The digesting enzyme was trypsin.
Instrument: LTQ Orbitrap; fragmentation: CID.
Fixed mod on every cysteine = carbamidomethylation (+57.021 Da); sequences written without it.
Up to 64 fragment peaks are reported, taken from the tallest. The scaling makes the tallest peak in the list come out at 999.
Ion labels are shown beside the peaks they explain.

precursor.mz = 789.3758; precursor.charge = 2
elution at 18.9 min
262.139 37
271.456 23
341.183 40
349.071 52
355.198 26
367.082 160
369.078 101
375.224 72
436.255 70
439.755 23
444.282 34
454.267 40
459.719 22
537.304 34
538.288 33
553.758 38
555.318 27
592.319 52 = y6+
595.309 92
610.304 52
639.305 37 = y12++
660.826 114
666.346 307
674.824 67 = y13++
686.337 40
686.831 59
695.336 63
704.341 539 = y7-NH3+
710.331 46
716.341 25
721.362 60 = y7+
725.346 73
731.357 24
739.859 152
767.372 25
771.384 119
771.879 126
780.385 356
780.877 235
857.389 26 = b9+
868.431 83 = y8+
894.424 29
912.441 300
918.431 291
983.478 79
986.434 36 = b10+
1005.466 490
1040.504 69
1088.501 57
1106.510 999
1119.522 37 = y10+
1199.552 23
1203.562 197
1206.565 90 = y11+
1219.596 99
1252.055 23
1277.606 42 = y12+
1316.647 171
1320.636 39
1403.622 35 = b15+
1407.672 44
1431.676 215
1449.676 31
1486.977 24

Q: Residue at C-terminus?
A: Arginine, written R.

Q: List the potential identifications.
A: {"TGAAASNHFEGGGFVR": "99%"}

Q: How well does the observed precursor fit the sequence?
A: Against the calculated m/z of 789.3764, the error is -0.8 ppm.

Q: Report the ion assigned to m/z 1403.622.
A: The peak at m/z 1403.622 is b15+: the first 15 residues (TGAAASNHFEGGGFV), charge 1+.